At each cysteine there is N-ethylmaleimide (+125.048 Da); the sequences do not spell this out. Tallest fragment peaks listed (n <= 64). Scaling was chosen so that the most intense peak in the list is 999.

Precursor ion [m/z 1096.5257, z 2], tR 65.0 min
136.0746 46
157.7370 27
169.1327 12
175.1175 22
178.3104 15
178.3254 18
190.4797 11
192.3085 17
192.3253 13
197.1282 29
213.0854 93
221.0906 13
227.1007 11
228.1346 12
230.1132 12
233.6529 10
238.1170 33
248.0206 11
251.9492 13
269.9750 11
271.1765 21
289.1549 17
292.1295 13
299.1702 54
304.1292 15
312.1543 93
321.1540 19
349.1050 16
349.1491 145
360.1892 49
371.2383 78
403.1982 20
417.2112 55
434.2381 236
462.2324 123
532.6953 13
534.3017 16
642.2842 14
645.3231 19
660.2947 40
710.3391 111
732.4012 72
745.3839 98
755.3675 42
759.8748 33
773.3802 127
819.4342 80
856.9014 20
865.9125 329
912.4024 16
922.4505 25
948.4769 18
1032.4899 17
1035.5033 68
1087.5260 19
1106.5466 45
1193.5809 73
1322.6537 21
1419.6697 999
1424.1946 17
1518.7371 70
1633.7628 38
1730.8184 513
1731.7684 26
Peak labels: y1 +R = 175.1175 | y3 +PV = 371.2383 | y4 +Y = 534.3017 | y6 +PT = 732.4012 | y7 +S = 819.4342 | y8 +E = 948.4769 | y9 +S = 1035.5033 | y10 +A = 1106.5466 | y11 +S = 1193.5809 | y13 +PE = 1419.6697 | y13++ = 710.3391 | y14 +V = 1518.7371 | y14++ = 759.8748 | y15 +D = 1633.7628 | y16 +P = 1730.8184 | y16++ = 865.9125 | y17++ +L = 922.4505 | y19++ +YG = 1032.4899 | b3 +GAY = 292.1295 | b4 +G = 349.1491 | b5 +L = 462.2324 | b8 +PDV = 773.3802 | y16-H2O++ = 856.9014 | b8-H2O = 755.3675 | a4 = 321.1540 | a5 = 434.2381 | a8 = 745.3839 | precursor-H2O++ = 1087.5260 | int(VP-CO) = 169.1327 | int(VP) = 197.1282 | int(PD) = 213.0854 | int(YG) = 221.0906 | int(PE) = 227.1007 | int(PDV) = 312.1543 | int(YPV) = 360.1892 | Imm-Y = 136.0746
ID: GAYGLPDVPESASESPTYPVR (0.99)
PTMs: none
Precursor error: -3.0 ppm
Matched intensity: 87%
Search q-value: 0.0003
Neutral mass: 2191.037 Da

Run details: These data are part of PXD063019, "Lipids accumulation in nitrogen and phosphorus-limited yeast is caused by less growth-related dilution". Species in the dataset: Yarrowia lipolytica and Rhodotorula toruloides. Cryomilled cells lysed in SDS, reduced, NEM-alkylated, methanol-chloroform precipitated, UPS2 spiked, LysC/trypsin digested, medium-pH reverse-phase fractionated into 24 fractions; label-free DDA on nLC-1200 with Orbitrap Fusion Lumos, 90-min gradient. Sample details: strain: IFO0880; material: cells; method: label-free data-dependent acquisition, Orbitrap Fusion Lumos. Digestion was done with trypsin. Fragmented by HCD.